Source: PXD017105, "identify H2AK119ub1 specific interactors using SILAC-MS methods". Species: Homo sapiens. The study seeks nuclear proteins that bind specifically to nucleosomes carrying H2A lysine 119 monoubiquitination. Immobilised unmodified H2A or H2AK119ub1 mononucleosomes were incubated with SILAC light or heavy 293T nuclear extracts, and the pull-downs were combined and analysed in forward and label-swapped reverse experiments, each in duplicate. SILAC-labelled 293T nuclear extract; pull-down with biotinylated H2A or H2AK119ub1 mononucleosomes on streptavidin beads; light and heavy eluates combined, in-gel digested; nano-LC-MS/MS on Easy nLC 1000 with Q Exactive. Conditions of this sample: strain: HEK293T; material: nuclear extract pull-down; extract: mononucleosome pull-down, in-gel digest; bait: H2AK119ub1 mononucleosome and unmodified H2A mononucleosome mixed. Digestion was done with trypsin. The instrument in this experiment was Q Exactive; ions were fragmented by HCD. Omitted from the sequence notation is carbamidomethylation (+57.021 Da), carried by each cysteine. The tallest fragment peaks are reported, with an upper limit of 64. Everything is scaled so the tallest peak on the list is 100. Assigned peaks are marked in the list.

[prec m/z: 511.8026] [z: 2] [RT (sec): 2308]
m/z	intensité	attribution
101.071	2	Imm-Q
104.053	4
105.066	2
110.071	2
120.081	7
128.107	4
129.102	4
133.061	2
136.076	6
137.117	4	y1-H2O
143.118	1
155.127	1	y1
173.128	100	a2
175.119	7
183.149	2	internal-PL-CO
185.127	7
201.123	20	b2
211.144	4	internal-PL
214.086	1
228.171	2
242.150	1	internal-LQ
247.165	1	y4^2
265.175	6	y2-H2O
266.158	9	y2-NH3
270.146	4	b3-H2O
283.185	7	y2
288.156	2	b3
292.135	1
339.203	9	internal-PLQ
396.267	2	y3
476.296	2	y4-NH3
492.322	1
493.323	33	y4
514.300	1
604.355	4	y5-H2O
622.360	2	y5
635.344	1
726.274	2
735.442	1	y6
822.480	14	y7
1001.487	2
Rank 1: SISLEPLQK[Label:13C(6)15N(2)] (confidence 0.99)
Molecular formula: C39[13C]6H79N9[15N]2O15
Theoretical neutral mass: 1021.5899 Da
Precursor error: +0.7 ppm
Explained intensity: 79%
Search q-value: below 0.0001
Protein: Ribosomal biogenesis factor (RBIS, Q8N0T1)
Position in protein: 67-75
Precursor neutral mass: 1021.591 Da